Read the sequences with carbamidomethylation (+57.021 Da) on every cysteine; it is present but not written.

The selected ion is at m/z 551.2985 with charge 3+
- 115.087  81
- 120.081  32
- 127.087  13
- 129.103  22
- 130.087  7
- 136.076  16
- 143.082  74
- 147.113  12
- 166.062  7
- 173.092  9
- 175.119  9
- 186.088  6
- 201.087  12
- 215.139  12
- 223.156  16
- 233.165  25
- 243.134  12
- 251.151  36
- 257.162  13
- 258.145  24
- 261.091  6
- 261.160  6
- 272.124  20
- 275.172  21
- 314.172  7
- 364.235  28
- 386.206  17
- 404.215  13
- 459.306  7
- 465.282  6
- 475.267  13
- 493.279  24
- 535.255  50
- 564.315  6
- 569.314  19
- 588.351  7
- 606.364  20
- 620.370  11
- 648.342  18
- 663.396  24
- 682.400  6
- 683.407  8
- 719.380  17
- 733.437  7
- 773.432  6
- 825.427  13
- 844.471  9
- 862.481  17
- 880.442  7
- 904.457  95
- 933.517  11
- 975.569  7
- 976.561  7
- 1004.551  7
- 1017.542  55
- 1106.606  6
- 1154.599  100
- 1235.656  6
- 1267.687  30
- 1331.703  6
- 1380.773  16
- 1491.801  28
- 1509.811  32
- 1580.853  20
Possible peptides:
- AAEIIHIGQAIMEQK - 0.99
Molecular formula: C72H122N20O22S; Monoisotopic mass: 1650.8763 Da; Precursor error: -1.6 ppm; Bonds covered: 13 of 14; Neutral mass: 1650.874 Da
Peak identities: 115.087 (a2); 129.103 (y1-H2O); 130.087 (y1-NH3); 143.082 (b2); 147.113 (y1); 173.092 (AE-CO internal); 186.088 (GQ internal); 201.087 (AE internal); 215.139 (EI-CO internal); 223.156 (IH-CO internal); 243.134 (EI internal); 251.151 (IH internal); 257.162 (y2-H2O); 258.145 (y2-NH3); 261.091 (ME internal); 272.124 (b3); 275.172 (y2); 314.172 (AEI internal); 364.235 (IIH internal); 386.206 (y3-H2O); 404.215 (y3); 493.279 (EIIH internal); 535.255 (y4); 648.342 (y5); 719.380 (y6); 904.457 (y8); 933.517 (b9); 976.561 (a10); 1004.551 (b10); 1017.542 (y9); 1154.599 (y10); 1267.687 (y11); 1380.773 (y12); 1491.801 (y13-H2O); 1509.811 (y13); 1580.853 (y14)

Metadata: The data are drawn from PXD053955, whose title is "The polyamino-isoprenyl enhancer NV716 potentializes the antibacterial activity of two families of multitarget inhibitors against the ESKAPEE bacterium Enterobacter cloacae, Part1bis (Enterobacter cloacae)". The sample was prepared from Enterobacter cloacae. Proteins were subjected to digestion with trypsin. Acquisition instrument: Q Exactive Plus. The software merged each recognised isotope cluster into one peak at charge 1.